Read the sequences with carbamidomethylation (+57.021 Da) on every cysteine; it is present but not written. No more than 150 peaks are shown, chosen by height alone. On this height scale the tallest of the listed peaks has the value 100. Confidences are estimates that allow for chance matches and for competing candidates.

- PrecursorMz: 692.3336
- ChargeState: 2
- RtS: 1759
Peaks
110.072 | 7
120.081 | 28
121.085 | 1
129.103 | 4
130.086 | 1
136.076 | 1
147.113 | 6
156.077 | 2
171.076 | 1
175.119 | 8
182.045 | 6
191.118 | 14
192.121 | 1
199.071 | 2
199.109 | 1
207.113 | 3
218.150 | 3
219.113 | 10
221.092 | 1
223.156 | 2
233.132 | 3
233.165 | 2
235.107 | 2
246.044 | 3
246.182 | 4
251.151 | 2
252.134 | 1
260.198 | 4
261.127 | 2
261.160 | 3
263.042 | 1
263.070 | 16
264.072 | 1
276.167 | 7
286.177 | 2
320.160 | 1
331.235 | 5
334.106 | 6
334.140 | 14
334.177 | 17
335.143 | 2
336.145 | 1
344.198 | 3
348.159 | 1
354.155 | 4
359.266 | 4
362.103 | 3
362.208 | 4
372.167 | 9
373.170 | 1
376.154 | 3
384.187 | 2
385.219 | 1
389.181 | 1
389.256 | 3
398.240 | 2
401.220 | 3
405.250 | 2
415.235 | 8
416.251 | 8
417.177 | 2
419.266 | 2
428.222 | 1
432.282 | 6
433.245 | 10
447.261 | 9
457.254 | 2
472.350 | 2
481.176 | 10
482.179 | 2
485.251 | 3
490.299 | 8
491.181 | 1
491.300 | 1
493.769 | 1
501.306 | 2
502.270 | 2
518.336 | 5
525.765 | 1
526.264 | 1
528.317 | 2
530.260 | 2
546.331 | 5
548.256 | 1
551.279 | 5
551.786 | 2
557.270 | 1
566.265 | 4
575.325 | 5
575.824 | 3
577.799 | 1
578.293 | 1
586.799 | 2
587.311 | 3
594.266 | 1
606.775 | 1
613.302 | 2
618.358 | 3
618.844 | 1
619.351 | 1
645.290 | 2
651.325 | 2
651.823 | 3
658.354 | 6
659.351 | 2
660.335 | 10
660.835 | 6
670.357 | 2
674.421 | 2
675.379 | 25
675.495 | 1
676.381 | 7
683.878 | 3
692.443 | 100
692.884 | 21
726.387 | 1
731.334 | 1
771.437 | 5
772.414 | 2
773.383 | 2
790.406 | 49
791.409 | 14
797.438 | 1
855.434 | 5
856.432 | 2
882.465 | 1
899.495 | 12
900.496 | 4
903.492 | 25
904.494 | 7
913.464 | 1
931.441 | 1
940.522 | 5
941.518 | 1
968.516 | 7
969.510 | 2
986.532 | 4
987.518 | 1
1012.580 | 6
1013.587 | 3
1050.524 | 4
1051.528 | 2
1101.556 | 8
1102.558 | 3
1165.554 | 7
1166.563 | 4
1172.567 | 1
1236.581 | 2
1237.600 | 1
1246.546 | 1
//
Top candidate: FADM(+15.99)IDGQTITR
Posterior probability: 0.99
Close rivals: none found
PTMs: oxidation on M4
Elemental formula: C58H94N16O21S
Monoisotopic mass: 1382.6500 Da
Organism: Photorhabdus laumondii
Annotation:
ion	m/z
Imm-F	120.08
Imm-F M+1	121.09
y(1)	175.12
a(2)	191.12
a(2) M+1	192.12
b(2)	219.11
M(+15.99)I-CO internal	233.13
M(+15.99)I internal	261.13
DM(+15.99) internal	263.07
DM(+15.99) internal M+1	264.07
y(2)	276.17
ADM(+15.99) internal	334.11
b(3)	334.14
b(3) M+1	335.14
b(3) M+2	336.15
DM(+15.99)I internal	376.15
y(3)	389.26
b(4)-CH4SO	417.18
b(4)	481.18
b(4) M+1	482.18
y(4)	490.30
DM(+15.99)ID internal	491.18
y(4) M+1	491.30
y(9)-CH4SO 2+	493.77
y(9) 2+	525.77
y(9) 2+ M+1	526.26
b(5)-CH4SO	530.26
a(5)	566.27
b(5)	594.27
y(5)	618.36
y(5) M+1	619.35
b(6)-CH4SO	645.29
y(6)-NH3	658.35
y(6)-NH3 M+1	659.35
precursor-CH4SO 2+	660.34
precursor-CH4SO 2+ M+1	660.84
y(6)	675.38
y(6) M+1	676.38
y(7)-NH3	773.38
y(7)	790.41
y(7) M+1	791.41
y(8)	903.49
y(8) M+1	904.49
y(9)-CH4SO	986.53
y(9)	1050.52
y(9) M+1	1051.53
y(10)-CH4SO	1101.56
y(10)-CH4SO M+1	1102.56
y(10)	1165.55
y(10) M+1	1166.56
y(11)	1236.58
y(11) M+1	1237.60

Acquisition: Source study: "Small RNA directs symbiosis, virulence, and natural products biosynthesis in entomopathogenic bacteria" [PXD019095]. This sample is of Photorhabdus laumondii origin. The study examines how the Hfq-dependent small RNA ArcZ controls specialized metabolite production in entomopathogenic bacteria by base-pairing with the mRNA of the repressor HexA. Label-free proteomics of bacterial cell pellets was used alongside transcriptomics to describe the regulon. Cleaved with trypsin. The peptides were measured on Q Exactive.